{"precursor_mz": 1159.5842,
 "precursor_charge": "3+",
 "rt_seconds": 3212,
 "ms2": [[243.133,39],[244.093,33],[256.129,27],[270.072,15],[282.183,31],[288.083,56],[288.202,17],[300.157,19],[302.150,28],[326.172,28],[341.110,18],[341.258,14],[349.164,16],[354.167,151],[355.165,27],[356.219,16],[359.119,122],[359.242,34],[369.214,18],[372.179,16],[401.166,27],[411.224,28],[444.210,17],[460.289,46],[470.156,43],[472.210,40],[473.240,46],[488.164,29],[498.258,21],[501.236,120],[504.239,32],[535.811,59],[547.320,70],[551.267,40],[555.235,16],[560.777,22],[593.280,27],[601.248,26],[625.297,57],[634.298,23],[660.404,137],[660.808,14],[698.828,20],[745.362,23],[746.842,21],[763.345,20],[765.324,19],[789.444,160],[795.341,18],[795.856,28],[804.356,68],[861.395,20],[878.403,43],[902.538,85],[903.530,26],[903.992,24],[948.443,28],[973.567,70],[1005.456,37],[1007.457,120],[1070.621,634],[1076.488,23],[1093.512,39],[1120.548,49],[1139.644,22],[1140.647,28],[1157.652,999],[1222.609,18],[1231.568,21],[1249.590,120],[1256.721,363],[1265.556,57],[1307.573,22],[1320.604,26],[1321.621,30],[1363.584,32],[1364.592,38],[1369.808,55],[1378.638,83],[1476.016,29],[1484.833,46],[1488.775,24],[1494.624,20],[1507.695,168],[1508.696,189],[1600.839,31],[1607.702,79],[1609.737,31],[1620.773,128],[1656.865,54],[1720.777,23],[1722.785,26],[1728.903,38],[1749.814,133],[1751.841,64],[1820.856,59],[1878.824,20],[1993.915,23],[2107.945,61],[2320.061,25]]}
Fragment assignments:
| m/z | ion |
|---|---|
| 288.202 | y2 +LR |
| 359.242 | y3 +A |
| 460.289 | y4 +T |
| 547.320 | y5 +S |
| 660.404 | y6 +L |
| 789.444 | y7 +E |
| 902.538 | y8 +L |
| 973.567 | y9 +A |
| 1070.621 | y10 +P |
| 535.811 | y10²⁺ |
| 1157.652 | y11 +S |
| 1256.721 | y12 +V |
| 1369.808 | y13 +L |
| 1484.833 | y14 +D |
| 1656.865 | y16 +GD |
| 1488.775 | y29²⁺ |
| 354.167 | b3 +[-17.0265]-QEL |
| 501.236 | b4 +F |
| 745.362 | b6 +PF |
| 1093.512 | b10 |
| 1265.556 | b12 +GD |
| 1378.638 | b13 +L |
| 1507.695 | b14 +E |
| 1620.773 | b15 +L |
| 1749.814 | b16 +E |
| 1820.856 | b17 +A |
| 2107.945 | b20 +GDD |
| 2320.061 | b22 +LV |
| 1139.644 | y11-H2O |
| 1140.647 | y11-NH3 |
| 1076.488 | b10-NH3 |
| 326.172 | a3 |
| 473.240 | a4 |
| 243.133 | EL internal |
| 244.093 | AGD internal |
| 256.129 | SPA internal |
| 282.183 | PAL internal |
| 288.083 | GDD internal |
| 302.150 | PFG internal |
| 349.164 | GPGH internal |
| 356.219 | LEL internal |
| 359.119 | AGDD internal |
| 369.214 | SPAL internal |
| 372.179 | ELE internal |
| 401.166 | GDDL internal |
| 411.224 | PALE internal |
| 593.280 | PFGPGH internal |
| 1508.696 | b14+i |
Best match: [-17.0265]-QELFPFGPGHGDLELEAGDDLVSPALELSTALR (0.99)
Modified residues: cyclisation to pyroglutamate on the N-terminus | Chemical formula: C156H238N38O52 | Cleavages seen: 23 of 32 | Order not fixed by the main ion series: Q1-L3, P5-F6, G7-H10, G11-D12, G18-D19, L32-R33

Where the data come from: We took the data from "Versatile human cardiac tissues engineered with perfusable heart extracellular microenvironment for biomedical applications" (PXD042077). The analysed material came from Sus scrofa domesticus. Experimental condition: material: decellularized heart extracellular matrix hydrogel. The digest was prepared with trypsin. Setup: Q Exactive HF, HCD.